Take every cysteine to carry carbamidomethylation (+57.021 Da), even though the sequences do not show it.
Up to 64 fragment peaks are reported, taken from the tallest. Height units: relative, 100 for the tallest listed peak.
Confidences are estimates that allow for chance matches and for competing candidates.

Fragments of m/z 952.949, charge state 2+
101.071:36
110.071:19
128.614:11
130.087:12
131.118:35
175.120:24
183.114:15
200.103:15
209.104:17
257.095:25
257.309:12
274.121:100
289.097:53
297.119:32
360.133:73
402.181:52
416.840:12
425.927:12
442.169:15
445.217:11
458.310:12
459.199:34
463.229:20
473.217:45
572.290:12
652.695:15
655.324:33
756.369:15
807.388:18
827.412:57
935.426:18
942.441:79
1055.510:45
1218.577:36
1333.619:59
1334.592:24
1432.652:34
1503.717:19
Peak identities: imm. Q = 101.071, imm. H = 110.071, y1 = 175.120, internal QA = 200.103, internal HA = 209.104, b2 = 274.121, internal CQ = 289.097, internal CQA = 360.133, b3 = 402.181, internal CQAV = 459.199, b4 = 473.217, b5 = 572.290, y6 = 655.324, y7 = 756.369, y15-H2O²⁺ = 807.388, y8 = 827.412, y9 = 942.441, y10 = 1055.510, y11 = 1218.577, y12 = 1333.619, y14 = 1503.717
Sequence: ICQAVDYIDATANSHAR
Assignment confidence: 99%
Molecular formula: C79H125N25O28S | Calculated monoisotopic mass: 1903.8847 Da | Matched intensity: 73% | Bonds covered: 11 of 16 | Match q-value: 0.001 | Protein: ATP-dependent 6-phosphofructokinase (DASC09_037790, A0AAV5QP62) | Protein positions: 360-376 | Neutral mass: 1903.883 Da | Order taken from the database: I1-C2, A12-A16

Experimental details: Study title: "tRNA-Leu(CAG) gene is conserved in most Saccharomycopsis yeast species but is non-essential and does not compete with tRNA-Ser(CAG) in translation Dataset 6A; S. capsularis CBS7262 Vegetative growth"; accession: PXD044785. This one is from Saccharomycopsis capsularis. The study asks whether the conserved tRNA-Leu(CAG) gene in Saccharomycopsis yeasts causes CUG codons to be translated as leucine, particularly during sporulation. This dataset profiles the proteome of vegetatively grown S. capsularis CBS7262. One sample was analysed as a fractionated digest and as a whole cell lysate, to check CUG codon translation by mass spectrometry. Conditions of this sample: strain: CBS7262; material: cells; time: vegetative growth, 3 days; medium: YPD agar. The peptides result from digestion with trypsin. Acquisition: HCD on Q Exactive.